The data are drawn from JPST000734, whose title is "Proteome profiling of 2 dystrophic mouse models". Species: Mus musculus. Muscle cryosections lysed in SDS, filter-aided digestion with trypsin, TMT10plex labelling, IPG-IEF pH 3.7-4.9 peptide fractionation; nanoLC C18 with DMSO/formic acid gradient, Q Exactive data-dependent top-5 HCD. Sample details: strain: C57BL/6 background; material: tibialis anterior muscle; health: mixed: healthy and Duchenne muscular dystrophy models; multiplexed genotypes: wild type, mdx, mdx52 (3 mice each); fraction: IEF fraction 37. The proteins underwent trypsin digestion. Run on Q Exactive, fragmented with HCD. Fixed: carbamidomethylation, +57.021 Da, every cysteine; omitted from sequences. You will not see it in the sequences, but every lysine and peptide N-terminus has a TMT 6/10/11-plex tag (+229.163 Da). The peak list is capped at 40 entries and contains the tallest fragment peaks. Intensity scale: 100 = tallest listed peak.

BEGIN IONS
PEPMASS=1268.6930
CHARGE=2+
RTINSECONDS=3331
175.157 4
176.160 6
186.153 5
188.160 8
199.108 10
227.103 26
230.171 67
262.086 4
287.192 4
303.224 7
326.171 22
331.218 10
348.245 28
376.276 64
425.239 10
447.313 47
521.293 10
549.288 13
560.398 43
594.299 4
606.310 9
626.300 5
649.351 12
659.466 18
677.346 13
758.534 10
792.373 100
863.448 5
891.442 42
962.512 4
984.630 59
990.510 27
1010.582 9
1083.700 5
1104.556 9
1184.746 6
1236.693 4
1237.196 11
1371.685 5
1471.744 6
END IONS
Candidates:
1) TW[+31.9898]GADVVNM[+15.9949]TTVPEVVLAK [90%]
Mods: dioxidation on W2 and oxidation on M9; Molecular formula: C107[13C]8H188N24[15N]2O35S; Mass error: +2.1 ppm; Share of listed intensity explained: 89%; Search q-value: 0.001; From protein: S-methyl-5'-thioadenosine phosphorylase (Mtap, Q9CQ65); Organism: Mus musculus; Residues whose order the peaks leave open: M9-T10, P13-E14
Ions assigned: 199.108 internal-PE-CO, 227.103 internal-PE, 230.171 tag ion, 262.086 internal-NM[+15.9949], 303.224 a1, 326.171 internal-VPE, 331.218 b1, 376.276 y1, 425.239 internal-VPEV, 447.313 y2, 521.293 a2, 549.288 b2, 560.398 y3, 606.310 b3, 649.351 a4, 659.466 y4, 677.346 b4, 758.534 y5, 792.373 b5, 863.448 a6, 891.442 b6, 962.512 a7, 984.630 y7, 990.510 b7, 1083.700 y8, 1104.556 b8, 1184.746 y9, 1236.693 parent-CH4SO++, 1237.196 parent-CH4SO++ isotope